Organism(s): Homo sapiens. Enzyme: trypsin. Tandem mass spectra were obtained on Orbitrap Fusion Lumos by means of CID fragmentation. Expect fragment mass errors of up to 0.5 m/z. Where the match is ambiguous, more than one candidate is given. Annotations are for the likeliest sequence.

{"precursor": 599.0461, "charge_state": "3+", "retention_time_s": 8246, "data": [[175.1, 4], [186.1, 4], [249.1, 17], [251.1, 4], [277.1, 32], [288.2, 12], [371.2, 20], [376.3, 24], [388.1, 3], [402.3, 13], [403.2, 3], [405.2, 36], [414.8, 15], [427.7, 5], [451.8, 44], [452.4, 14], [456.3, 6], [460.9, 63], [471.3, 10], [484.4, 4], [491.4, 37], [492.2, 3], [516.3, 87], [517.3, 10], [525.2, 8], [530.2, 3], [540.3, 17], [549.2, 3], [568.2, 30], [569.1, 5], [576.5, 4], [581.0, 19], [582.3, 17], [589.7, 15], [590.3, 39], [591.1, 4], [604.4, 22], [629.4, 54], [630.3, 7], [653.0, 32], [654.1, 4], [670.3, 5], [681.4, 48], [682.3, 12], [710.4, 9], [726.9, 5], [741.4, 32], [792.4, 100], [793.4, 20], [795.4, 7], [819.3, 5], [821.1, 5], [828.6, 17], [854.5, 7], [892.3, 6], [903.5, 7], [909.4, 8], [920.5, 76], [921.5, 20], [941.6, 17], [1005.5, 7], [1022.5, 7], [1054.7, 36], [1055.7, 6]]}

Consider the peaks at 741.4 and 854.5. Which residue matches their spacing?
The match is leucine or isoleucine (L/I): gap 113.1, residue mass 113.1.

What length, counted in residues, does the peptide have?
A total of 11 residues.

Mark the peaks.
y4++ (371.2), y1 (376.3), b5++ (414.8), y5++ (427.7), b2 (456.3), b6++ (471.3), y6++ (484.4), y2 (491.4), y2 isotope (492.2), y3 (604.4), b9++ (653.0), b4 (681.4), b4 isotope (682.3), b10++ (710.4), y10++ (726.9), y4 (741.4), b5 (828.6), y5 (854.5), b6 (941.6), b7 (1054.7), b7 isotope (1055.7)

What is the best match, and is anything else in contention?
(tmt)-LLPQFLLHLDK(tmt)
Conf.: 99%

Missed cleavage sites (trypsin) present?
It has none.

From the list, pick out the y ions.
y1, y2, y3, y4, y5, y6 and y10.

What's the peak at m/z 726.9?
The ion at m/z 726.9 is y10++, corresponding to the last 10 residues (LPQFLLHLDK), charge 2+.